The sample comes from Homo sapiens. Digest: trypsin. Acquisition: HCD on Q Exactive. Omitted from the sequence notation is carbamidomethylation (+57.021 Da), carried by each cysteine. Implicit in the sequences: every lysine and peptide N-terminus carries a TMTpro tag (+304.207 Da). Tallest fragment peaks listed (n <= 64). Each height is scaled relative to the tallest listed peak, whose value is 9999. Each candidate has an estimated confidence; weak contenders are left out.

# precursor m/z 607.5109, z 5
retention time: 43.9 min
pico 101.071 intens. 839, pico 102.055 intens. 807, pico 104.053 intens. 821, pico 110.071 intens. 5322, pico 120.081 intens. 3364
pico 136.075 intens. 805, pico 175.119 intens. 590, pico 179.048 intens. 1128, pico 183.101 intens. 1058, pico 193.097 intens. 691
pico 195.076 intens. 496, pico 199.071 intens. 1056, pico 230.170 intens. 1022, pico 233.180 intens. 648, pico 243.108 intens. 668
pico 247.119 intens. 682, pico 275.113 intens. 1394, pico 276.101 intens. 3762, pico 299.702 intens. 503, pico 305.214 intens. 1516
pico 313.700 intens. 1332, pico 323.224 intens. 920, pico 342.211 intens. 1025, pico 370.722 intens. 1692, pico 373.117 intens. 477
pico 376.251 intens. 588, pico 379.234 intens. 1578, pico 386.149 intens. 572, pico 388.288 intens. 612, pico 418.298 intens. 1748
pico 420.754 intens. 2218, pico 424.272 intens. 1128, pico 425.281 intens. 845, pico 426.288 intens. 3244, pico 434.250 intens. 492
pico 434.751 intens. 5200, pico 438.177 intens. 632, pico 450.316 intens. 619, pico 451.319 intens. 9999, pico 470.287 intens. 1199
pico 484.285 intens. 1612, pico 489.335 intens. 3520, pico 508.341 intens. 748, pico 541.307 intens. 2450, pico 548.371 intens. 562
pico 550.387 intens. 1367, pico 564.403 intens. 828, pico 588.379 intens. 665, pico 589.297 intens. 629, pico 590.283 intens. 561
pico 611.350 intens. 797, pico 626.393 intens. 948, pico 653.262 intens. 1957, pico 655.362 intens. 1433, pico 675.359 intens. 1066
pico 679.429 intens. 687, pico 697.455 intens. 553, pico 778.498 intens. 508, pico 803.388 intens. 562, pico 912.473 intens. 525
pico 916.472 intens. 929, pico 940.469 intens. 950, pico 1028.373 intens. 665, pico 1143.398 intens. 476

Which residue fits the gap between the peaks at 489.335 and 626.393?
Measured gap 137.058 versus residue mass 137.059: a match to histidine (H).

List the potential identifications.
LAHGGQVNLDMEDHRDEDFVK
Estimated confidence: 99%

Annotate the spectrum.
ion	m/z
y(1)	451.319
immonium H	110.071
b(6)²⁺	434.751
b(2)	489.335
immonium F	120.081
b(8)²⁺	541.307
b(1)	418.298
b(5)²⁺	370.722
b(7)²⁺	484.285
cleaved tag	305.214
b(10)²⁺	655.362
y(2)	550.387
b(3)²⁺	313.700
y(8)²⁺	675.359
b(4)²⁺	342.211
b(3)	626.393
immonium Q	101.071
immonium M	104.053
immonium E	102.055
GGQ internal	243.108
y(18)³⁺	803.388
y(3)	697.455

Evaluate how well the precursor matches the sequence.
The m/z should be 607.5127 in theory, so the error is -3.0 ppm.